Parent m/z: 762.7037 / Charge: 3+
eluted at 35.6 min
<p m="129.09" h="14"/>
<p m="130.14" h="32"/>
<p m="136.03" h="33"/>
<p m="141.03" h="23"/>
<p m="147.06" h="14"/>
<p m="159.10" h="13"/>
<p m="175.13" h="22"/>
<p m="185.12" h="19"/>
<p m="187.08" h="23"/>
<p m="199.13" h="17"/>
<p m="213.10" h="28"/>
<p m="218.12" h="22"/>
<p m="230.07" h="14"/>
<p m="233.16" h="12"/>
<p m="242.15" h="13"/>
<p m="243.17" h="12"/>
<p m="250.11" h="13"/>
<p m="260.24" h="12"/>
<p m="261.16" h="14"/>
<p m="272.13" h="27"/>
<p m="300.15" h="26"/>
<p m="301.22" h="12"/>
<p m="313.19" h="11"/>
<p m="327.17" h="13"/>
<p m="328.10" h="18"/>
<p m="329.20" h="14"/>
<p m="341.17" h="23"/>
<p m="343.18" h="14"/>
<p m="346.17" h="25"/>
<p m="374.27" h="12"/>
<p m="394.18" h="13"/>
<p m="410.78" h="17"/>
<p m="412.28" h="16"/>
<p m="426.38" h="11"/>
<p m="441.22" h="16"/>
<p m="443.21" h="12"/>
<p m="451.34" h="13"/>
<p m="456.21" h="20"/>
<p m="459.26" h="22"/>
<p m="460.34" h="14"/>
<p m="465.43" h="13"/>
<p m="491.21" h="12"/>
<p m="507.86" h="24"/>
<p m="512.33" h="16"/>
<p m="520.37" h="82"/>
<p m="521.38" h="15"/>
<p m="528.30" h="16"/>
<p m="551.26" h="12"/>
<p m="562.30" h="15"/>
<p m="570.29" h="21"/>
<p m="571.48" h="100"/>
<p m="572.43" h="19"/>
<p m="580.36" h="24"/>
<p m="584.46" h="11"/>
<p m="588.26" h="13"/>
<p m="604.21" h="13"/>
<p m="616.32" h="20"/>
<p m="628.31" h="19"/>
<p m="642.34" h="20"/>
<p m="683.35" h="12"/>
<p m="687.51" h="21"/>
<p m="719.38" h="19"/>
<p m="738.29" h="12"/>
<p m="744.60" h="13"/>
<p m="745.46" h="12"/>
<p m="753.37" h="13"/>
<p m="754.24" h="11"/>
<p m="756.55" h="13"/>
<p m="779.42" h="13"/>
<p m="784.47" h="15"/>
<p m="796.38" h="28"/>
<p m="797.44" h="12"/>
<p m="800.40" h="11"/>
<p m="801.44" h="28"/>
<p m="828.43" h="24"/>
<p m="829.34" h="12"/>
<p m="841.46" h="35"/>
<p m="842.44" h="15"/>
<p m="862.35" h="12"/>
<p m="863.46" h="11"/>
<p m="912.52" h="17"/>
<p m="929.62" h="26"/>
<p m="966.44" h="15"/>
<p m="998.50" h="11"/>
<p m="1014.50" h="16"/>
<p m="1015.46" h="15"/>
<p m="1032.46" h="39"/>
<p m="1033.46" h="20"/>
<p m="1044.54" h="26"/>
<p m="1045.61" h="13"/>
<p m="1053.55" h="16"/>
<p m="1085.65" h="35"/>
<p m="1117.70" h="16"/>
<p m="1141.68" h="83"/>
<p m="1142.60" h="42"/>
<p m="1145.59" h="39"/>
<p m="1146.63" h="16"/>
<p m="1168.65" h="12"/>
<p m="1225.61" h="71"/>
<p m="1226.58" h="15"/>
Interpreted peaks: {"y1+ +K": 147.06, "y2+ +A": 218.12, "y3+ +Q": 346.17, "y4+ +I": 459.26, "y5+ +I": 572.43, "y6+ +D": 687.51, "y7+ +N": 801.44, "y8+ +Q": 929.62, "y9+ +D": 1044.54, "y10+ +P": 1141.68, "y10++": 571.48, "b4+": 528.30, "b5+ +N": 642.34, "b6+ +W": 828.43, "b8+ +TC": 1032.46, "b9+ +L": 1145.59, "y1-NH3+": 130.14, "y7-NH3+": 784.47, "b2-NH3+": 261.16, "b8-H2O+": 1014.50, "b7++ or y8++": 465.43, "b13++ or a6+": 800.40, "y8-NH3+ or b7-NH3+": 912.52, "Imm-Y": 136.03, "Imm-W": 159.10, "b6+ isotope": 829.34, "b8+ isotope": 1033.46, "y9+ isotope": 1045.61, "y10+ isotope": 1142.60, "b9+ isotope": 1146.63}
ID: NYLHNWTCLPDQNDIIQAK, probability 99%
Modified residues: none | Theoretical neutral mass: 2285.0899 Da | Error: -0.3 ppm | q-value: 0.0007 | Taxon: Mus musculus | Order not shown by the fragments: N1-H4, T7-C8

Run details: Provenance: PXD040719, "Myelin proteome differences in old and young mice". The material is from Mus musculus. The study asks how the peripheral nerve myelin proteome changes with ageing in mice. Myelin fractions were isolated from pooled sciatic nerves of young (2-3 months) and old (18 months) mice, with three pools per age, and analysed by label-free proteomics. Conditions of this sample: strain: C57BL/6J; material: sciatic nerve myelin fraction (pooled nerves); extract: myelin isolated by sucrose gradient ultracentrifugation. The protein sample was treated with trypsin for digestion. Instrument = Orbitrap Fusion Lumos; fragmentation = HCD. Fragment masses are of low resolution, good to about 0.5 m/z.